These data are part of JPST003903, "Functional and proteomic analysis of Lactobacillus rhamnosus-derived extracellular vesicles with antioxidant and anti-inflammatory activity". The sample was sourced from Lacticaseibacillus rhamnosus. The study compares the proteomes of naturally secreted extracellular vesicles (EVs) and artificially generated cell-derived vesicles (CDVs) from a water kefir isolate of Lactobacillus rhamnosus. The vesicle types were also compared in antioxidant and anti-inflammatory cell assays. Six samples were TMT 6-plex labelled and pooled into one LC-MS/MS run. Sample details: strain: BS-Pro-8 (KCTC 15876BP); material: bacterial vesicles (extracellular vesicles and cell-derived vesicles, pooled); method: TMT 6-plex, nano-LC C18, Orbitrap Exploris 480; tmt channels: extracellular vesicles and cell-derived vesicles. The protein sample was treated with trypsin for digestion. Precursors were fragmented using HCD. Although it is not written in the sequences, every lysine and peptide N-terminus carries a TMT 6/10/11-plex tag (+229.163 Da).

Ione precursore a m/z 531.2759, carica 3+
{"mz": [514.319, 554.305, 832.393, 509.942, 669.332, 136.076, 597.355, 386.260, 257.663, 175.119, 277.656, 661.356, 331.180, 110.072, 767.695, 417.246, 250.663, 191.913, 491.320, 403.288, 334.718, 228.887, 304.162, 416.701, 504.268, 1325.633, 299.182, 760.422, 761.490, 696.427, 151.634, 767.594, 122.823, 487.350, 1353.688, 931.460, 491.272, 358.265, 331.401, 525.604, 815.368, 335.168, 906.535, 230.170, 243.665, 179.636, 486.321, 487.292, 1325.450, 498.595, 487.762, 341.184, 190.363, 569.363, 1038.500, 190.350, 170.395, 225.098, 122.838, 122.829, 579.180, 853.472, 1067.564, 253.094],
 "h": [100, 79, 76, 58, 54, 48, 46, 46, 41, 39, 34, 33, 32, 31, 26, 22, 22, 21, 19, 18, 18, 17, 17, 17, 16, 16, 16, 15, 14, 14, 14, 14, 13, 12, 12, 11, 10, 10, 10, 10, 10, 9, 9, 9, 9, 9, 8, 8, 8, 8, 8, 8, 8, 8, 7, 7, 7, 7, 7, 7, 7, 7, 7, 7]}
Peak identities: 110.072 is imm H, 136.076 is imm Y, 175.119 is y1, 225.098 is DH-CO internal, 230.170 is tag ion, 253.094 is DH internal, 277.656 is y4^2, 304.162 is y2, 335.168 is y5^2, 358.265 is a2, 386.260 is b2, 416.701 is y6^2, 417.246 is y3, 486.321 is a3, 509.942 is p-CH4SO^3, 514.319 is b3, 525.604 is p-NH3^3, 554.305 is y4, 597.355 is b4-CH4SO, 661.356 is b4, 669.332 is y5, 696.427 is b5-CH4SO, 760.422 is b5, 815.368 is y6-NH3, 832.393 is y6, 931.460 is y7
Best match: GVQM(ox)VYDHLER
Chance of being right: 99%
Alternatives: none
Mass error: +2.0 ppm | Share of listed intensity explained: 62% | From protein: Protein GrpE (grpE, A0A179W5A5) | Location: 124-134 | Taxon: Lacticaseibacillus rhamnosus | Measured neutral mass: 1590.806 Da | Order taken from the database: G1-V2